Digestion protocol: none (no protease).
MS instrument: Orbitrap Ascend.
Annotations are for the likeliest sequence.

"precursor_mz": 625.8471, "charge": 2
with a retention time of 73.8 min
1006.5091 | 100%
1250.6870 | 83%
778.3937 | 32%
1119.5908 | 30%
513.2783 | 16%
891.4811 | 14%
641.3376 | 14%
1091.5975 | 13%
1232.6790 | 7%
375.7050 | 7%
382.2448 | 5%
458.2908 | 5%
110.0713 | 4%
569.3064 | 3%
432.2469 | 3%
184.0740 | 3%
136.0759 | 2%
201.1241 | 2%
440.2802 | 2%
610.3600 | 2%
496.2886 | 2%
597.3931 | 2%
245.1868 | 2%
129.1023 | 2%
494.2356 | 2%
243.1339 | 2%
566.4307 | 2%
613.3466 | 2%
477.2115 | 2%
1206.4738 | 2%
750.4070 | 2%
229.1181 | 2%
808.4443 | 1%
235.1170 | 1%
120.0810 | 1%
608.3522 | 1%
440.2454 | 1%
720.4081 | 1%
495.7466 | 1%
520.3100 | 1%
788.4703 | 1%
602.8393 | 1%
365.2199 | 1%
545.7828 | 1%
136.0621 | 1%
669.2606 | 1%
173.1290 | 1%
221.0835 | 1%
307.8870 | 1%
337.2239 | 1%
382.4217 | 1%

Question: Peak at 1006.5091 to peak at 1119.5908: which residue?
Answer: The spacing comes out at 113.0817. That corresponds to leucine or isoleucine (L/I), residue mass 113.0841.

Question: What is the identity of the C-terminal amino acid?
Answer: Leucine or isoleucine [L/I].

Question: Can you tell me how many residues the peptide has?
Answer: A total of 10 residues.

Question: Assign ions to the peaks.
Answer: y2 +LL (245.1868), y5 +HLD (610.3600), b4 (513.2783), b5 +Q (641.3376), b6 +H (778.3937), b7 +L (891.4811), b8 +D (1006.5091), b9 +L (1119.5908), y6-H2O (720.4081), a5 (613.3466), a6 (750.4070), a9 (1091.5975), precursor (1250.6870), int. LD-CO (201.1241), int. LD (229.1181), int. LDQH (494.2356), H immonium (110.0713)

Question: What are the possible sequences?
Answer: {"RQLDQHLDLL": "99%"}

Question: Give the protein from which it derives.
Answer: Laminin subunit beta-2 (LAMB2, P55268), residues 1312 to 1321.

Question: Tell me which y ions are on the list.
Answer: y2 and y5.

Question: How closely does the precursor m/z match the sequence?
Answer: m/z calculated: 625.8462. Resulting error: +1.4 ppm.